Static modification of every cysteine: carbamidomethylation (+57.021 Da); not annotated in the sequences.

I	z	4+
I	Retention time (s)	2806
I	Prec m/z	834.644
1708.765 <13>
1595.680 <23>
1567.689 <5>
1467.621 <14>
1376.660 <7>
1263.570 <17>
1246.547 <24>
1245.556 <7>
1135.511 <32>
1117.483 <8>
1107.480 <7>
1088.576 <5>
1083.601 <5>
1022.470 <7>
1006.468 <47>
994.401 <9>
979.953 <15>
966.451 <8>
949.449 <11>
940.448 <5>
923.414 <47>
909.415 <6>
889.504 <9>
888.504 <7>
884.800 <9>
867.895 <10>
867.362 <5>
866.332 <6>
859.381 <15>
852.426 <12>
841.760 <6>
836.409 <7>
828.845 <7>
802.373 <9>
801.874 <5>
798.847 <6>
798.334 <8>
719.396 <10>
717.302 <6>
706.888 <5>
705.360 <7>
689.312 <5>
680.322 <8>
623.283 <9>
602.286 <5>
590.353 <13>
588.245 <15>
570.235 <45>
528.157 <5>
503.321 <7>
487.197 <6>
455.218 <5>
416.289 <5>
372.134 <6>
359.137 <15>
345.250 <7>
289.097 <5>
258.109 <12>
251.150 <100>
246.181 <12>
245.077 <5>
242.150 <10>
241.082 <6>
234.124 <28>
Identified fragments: QL internal 242.150, DE internal 245.077, y_2 246.181, b_2 251.150, QE internal 258.109, y_3 345.250, WGD internal 359.137, y_4 416.289, WGDQ internal 487.197, y_5 503.321, y_6 590.353, PDELF internal 602.286, y_12-H2O(2+) 623.283, b_12(2+) 680.322, b_6 705.360, y_7 719.396, b_14(2+) 801.874, b_14(2+)+i 802.373, b_7 852.426, b_15(2+) 859.381, b_16(2+) 923.414, y_9 949.449, b_17(2+) 979.953, y_10 1006.468, y_11 1135.511, y_12-H2O 1245.556, y_12-NH3 1246.547, y_12 1263.570, y_13 1376.660
Best match: LHPDELFPHGESWGDQLLQEGDDESSAVVK via the M+1 peak
Probability: 90%
Cleavages seen: 18 of 29
Protein: Nidogen-2 (NID2, Q14112)
Position in protein: 31-60
Species: Homo sapiens
Neutral mass: 3334.547 Da (M+1 peak)

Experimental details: Derived from Homo sapiens. Recorded for this sample: strain: primary adipose-derived stem cells; medium: StemPro E8 serum- and albumin-free medium; time: 24 h preconditioning; method: nanoUPLC C18 reversed phase, Q Exactive Plus, positive mode, label-free. Fragmentation method: HCD.